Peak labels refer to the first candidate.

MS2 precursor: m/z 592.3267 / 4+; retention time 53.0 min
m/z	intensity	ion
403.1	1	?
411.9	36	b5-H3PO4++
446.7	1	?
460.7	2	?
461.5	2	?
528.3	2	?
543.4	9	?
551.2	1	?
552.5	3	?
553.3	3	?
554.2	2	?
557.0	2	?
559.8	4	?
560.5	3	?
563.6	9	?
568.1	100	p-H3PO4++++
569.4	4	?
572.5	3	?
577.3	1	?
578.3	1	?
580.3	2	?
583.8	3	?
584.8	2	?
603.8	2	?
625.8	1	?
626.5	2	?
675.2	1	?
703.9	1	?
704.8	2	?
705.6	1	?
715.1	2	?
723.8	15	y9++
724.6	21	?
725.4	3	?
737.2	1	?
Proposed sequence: (tmt)-TERHS(ph)PVFSGK(tmt)PEK(tmt) (0.70); (tmt)-T(ph)ERHSPVFSGK(tmt)PEK(tmt) (0.25)

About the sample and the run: In terms of species, the sample is from Mus musculus. The study asks how striatal RasGRP1 contributes to L-DOPA-induced dyskinesia in a 6-hydroxydopamine lesioned mouse model of Parkinson disease. Striatum from wild type and RasGRP1 knockout mice treated with L-DOPA was analysed by TMT-labelled phosphoproteomics, with both genotypes multiplexed in each plex. The sample: material: striatum; treatment: L-DOPA; extract: phosphopeptide enrichment (Fe-NTA). Proteins were subjected to digestion with trypsin. Mass spectrometer Orbitrap Fusion, fragmentation CID. Expect fragment mass errors of up to 0.5 m/z.